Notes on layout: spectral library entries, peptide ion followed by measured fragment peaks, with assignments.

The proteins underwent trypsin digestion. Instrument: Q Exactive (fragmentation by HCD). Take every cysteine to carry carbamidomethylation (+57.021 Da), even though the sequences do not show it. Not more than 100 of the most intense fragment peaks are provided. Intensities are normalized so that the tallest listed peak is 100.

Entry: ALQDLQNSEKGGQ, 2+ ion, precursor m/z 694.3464
181.061 13
185.129 48 b2
187.071 12 y2-NH3
187.144 13
198.087 15
199.072 8 int(SE-H2O)
201.123 22 int(DL-CO)
202.082 10 int(NS)
204.098 10 y2
204.135 8
215.139 10
216.098 8
217.081 9 int(SE)
225.195 7
226.082 28
226.118 9
227.065 29
227.102 7
229.117 12 int(DL)
237.124 9
240.133 36 int(EK-H2O)
240.171 7
242.150 32 int(LQ)
243.109 18 y3-H2O
244.092 96 y3-NH3
258.145 9 int(EK)
261.120 19 y3
268.166 15
294.144 14 y6-H2O++
296.088 7
300.155 21
303.176 14
312.156 11
313.114 15 int(NSE-H2O)
313.187 20 b3
315.203 12
320.135 19
327.165 10 int(SEK-H2O)
330.143 7 int(QNS)
331.125 19 int(NSE)
339.167 16
340.151 25
345.179 8 int(SEK)
356.192 8 int(LQN)
357.178 52 int(LQD)
372.186 11 y4-NH3
384.189 9
389.214 100 y4
410.204 15 b4-H2O
411.187 13 b4-NH3
428.216 51 b4
429.212 12
441.178 11
442.157 9
467.227 19
468.216 15
496.282 7
500.245 11 y5-H2O
513.301 13
516.237 8
518.258 32 y5
534.769 7
552.237 8
558.259 7
570.263 8
573.266 20
581.263 10
588.256 11 y6-NH3
591.275 9
593.282 12 y11-H2O++
605.288 53 y6
609.274 10
615.269 14
663.303 18
663.805 27
665.350 14
677.270 10
682.858 8
684.301 14
684.814 11
701.333 9
702.306 29 y7-NH3
719.334 68 y7
801.393 9
813.342 15
829.383 22 y8-H2O
830.365 69 y8-NH3
847.393 27 y8
851.796 8
871.413 8
892.430 10
925.444 16
960.474 26 y9
1058.487 19 y10-NH3
1071.423 8
1075.525 31
1076.497 15
1120.503 21
1186.535 12 y11-NH3
1231.544 11
Est. probability: 99%

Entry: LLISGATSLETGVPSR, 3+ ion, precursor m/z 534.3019
180.105 6 y3++
181.097 6
183.149 8
185.092 7 int(PS)
197.129 6 int(VP)
199.108 6
199.180 59 a2
201.123 12 int(IS)
202.118 4
211.144 3
212.103 4
215.139 5 int(LE-CO)
216.098 9 int(SGA)
227.175 42 b2
240.134 8 int(ISG-H2O)
242.150 4
243.134 4 int(LE)
245.124 8 y2-NH3
258.145 8 int(ISG)
262.150 6 y2
275.125 4
281.124 4
284.161 7 int(VPS)
294.180 5
296.197 5 int(LIS-H2O)
299.135 15
299.171 8
301.187 4
308.171 7
311.177 4
312.191 3
314.208 4 int(LIS)
317.145 6 int(SGAT)
319.172 8
323.174 3
324.168 4
329.183 9 int(ISGA)
339.204 6
340.260 4 b3
341.189 10 y3-H2O
342.177 45 y3-NH3
348.682 6
351.127 4
359.204 100 y3
367.197 3
368.155 5
370.696 4
380.194 3
386.165 5
397.243 4
398.199 3
406.183 3
409.285 4 b4-H2O
412.218 8
417.236 7
427.237 6
432.258 12
442.267 8
445.231 12
458.273 15 y4
481.240 7
491.266 12
499.250 10
515.294 66 y5
517.253 3
525.306 4
545.341 12
553.257 8
555.352 3 b6
572.315 5
594.324 5
598.334 5 y6-H2O
599.316 3 y6-NH3
612.336 7
616.342 84 y6
625.323 4
630.347 4
638.388 4 b7-H2O
643.333 8
646.389 12
656.378 5
707.408 7
709.360 4
716.317 7
725.425 12 b8-H2O
727.373 29 y7-H2O
743.440 39
745.383 50 y7
840.460 12 y8-H2O
853.470 11
858.467 11 y8
859.456 4
927.492 12 y9-H2O
945.503 14 y9
981.528 9
1028.535 7 y10-H2O
1046.551 7 y10
1156.603 3 y12-H2O
1243.649 3
1261.649 4 y13
Est. probability: 99%

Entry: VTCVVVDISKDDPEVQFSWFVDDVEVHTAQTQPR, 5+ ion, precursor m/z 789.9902
187.086 7
187.107 6 int(VD-CO)
199.144 7 int(VV)
201.123 19 b2
215.102 7 int(VD)
219.149 15 int(FV-CO)
227.102 18 int(PE)
228.133 9 int(VQ)
229.118 7 int(DI)
231.113 6
232.111 25 int(CV-CO)
237.135 5 int(VH)
246.123 11 int(SW-CO)
247.145 7 int(FV)
252.134 12
255.145 9 y2-NH3
260.106 23 int(CV)
262.084 10 int(TC)
270.145 17
272.172 20 y2
274.118 18 int(SW)
289.133 6
306.160 11 int(WF-CO)
314.171 6 int(VVD)
326.171 8 int(PEV)
330.129 23 int(VDD)
334.154 7 int(WF)
341.218 6
343.143 34 b3-H2O
345.156 11
359.176 18 int(CVV)
361.153 35 b3
362.162 7
369.213 21
400.229 7 y3
403.174 7 int(FSW-H2O)
421.186 9 int(FSW)
432.228 8 a4
442.213 6 b4-H2O
446.187 7 int(SKDD)
454.229 7 int(PEVQ)
459.173 16 int(DDVE)
460.223 39 b4
460.738 13 y8-H2O++
469.744 17 y8++
477.197 11 int(FVDD)
501.278 12 y4
519.278 7 y9++
541.280 9 b5-H2O
558.241 13
559.291 28 b5
573.268 5
583.799 6 y10++
629.337 19 y5
633.334 11 y11++
658.357 9 b6
666.327 6 b12++
667.318 6
672.283 14
674.302 15
684.321 5
690.847 14 y12++
700.374 41 y6
705.307 6
739.354 7 y13-H2O++
748.360 32 y13++
757.395 7
771.353 13
773.375 20
779.375 8 b14++
785.364 7
797.895 34 y14++
801.421 70 y7
862.423 6 y15-H2O++
871.429 35 y15++
886.467 5 b8
899.410 10
900.397 18
920.468 9 y8-H2O
921.463 9
938.480 100 y8
964.469 10 y16++
971.484 8
999.464 26 y17-NH3++
1007.984 8 y17++
1037.549 41 y9
1081.521 6 y18++
1098.531 20
1127.522 9
1131.534 6
1166.591 39 y10
1197.599 10
1226.591 7
1265.659 12 y11
1325.656 6
1331.652 16 b12
1380.688 11 y12
1495.714 21 y13
1557.752 7 b14
1594.787 11 y14
Est. probability: 99%

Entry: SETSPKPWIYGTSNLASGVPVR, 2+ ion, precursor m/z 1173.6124
185.092 4 int(SP)
187.108 1
189.088 4 a2
197.128 1 int(VP)
217.082 9 b2
222.124 1
226.155 75 int(PK)
254.150 2 int(GVP)
256.145 6 int(PW-CO)
284.139 17 int(PW)
295.177 1 int(SPK-H2O)
300.119 5 b3-H2O
313.186 9 int(SPK)
318.130 4 b3
342.132 1
343.125 1
354.213 6 y3-NH3
359.159 1
360.141 1
367.215 1
369.140 4
371.240 14 y3
387.151 7 b4-H2O
397.223 9 int(PWI)
405.163 2 b4
440.232 2
466.190 1
470.311 1 y4
484.206 2 b5-H2O
502.213 1 b5
509.290 2 int(PKPW)
525.323 2 int(KPWI)
527.331 3 y5
532.291 1
553.315 2
560.288 1 int(PWIY)
594.291 1
594.378 1
608.345 1
612.294 1 b6-H2O
614.367 4 y6
622.375 3 int(PKPWI)
630.312 1 b6
685.393 3 y7
686.413 1
707.339 1
709.408 1
716.356 1
727.367 3 b7
785.432 2 int(PKPWIY)
798.491 3 y8
858.963 2 y16++
859.458 3 y16++ isotope
895.507 1 y9-NH3
912.525 4 y9
913.436 1 b8
923.006 2 y17++
971.534 3 y18++
998.530 1 a9
999.553 7 y10
1015.059 1 y19++
1015.514 1
1026.526 2 b9
1033.510 1
1066.074 1
1100.623 4 y11
1113.603 1
1139.638 1
1140.615 1 y12-NH3
1156.096 1
1157.628 25 y12
1165.108 1 precursor-NH3++
1189.593 2 b10
1302.679 2 y13-H2O
1303.690 2 y13-H2O isotope
1320.691 39 y13
1346.680 2
1416.761 1 y14-NH3
1433.772 19 y14
1619.855 8 y15
1672.899 2
1673.873 2
1698.890 3 y16-H2O
1699.889 5 y16-NH3
1716.422 2
1716.910 76 y16
1717.909 100 y16 isotope
1719.888 4
1845.008 4 y17
1846.013 6 y17 isotope
1942.080 5 y18
1943.064 8
Est. probability: 99%